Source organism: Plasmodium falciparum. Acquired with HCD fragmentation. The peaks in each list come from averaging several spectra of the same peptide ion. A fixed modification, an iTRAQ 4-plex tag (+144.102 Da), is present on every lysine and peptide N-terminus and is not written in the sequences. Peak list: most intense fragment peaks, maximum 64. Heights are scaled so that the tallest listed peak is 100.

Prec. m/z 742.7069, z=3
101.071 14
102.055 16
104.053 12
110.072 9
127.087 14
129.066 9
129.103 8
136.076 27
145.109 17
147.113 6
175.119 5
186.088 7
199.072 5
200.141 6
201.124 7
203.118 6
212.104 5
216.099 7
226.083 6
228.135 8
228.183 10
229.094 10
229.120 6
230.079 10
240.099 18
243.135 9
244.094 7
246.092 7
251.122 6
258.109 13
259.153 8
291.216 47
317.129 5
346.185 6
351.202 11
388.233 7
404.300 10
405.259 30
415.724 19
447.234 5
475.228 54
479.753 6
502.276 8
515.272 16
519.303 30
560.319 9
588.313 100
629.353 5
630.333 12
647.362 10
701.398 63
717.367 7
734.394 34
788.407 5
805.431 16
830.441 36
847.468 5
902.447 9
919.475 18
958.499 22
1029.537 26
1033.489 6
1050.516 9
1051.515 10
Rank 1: NSEIIEQAFMNASQNNK
Confidence in the match: almost certain, 99%
Mods: only the fixed ones | Formula: C88[13C]6H152N26[15N]2O32S | Calculated mass: 2225.0990 Da | Backbone bonds with an ion: 16 of 16
Fragment annotation: imm(Q) (101.071) | imm(E) (102.055) | imm(M) (104.053) | whole tag (145.109) | internal NA (186.088) | internal SQ (216.099) | internal NN (229.094) | internal EQ-H2O (240.099) | internal EI (243.135) | internal MN (246.092) | internal EQ (258.109) | b1 (259.153) | y1 (291.216) | internal MNA (317.129) | b2 (346.185) | y2-NH3 (388.233) | y2 (405.259) | a3 (447.234) | b3 (475.228) | y3-NH3 (502.276) | y3 (519.303) | a4 (560.319) | b4 (588.313) | y4-H2O (629.353) | y4-NH3 (630.333) | y4 (647.362) | b5 (701.398) | y5-NH3 (717.367) | y5 (734.394) | y6-NH3 (788.407) | y6 (805.431) | b6 (830.441) | y7-NH3 (902.447) | y7 (919.475) | b7 (958.499) | b8 (1029.537) | y8-NH3 (1033.489) | y8 (1050.516) | y8 13C (1051.515)